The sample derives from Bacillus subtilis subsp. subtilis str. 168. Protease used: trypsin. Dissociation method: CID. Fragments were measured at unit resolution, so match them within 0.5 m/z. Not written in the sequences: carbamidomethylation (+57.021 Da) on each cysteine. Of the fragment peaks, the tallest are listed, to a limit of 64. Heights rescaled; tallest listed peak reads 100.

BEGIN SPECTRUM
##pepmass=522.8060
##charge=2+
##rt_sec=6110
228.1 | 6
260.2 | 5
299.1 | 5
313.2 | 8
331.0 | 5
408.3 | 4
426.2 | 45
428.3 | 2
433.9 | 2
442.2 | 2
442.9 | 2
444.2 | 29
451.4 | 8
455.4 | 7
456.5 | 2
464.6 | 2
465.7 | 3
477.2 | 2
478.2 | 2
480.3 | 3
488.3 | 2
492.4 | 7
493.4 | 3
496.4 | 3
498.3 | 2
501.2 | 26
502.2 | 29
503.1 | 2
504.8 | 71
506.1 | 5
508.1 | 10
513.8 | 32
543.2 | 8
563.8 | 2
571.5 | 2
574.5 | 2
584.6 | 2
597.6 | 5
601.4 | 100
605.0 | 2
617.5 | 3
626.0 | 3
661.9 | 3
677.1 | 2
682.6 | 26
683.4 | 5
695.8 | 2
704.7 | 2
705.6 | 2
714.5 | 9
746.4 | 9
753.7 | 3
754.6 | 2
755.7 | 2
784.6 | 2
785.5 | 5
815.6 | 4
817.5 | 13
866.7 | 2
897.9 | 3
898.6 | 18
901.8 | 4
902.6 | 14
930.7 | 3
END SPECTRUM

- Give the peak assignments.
    260.2 y2
  313.2 b3-18
  331.0 b3
  426.2 b4-18
  444.2 b4
  502.2 y4
  503.1 y4 isotope
  513.8 precursor-18^2
  543.2 b5
  601.4 y5
  714.5 y6
  785.5 b7
  815.6 y7
  898.6 b8
  902.6 y8

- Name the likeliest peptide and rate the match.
  [+43.0058]-VSTIVNQIK (prob. 0.90)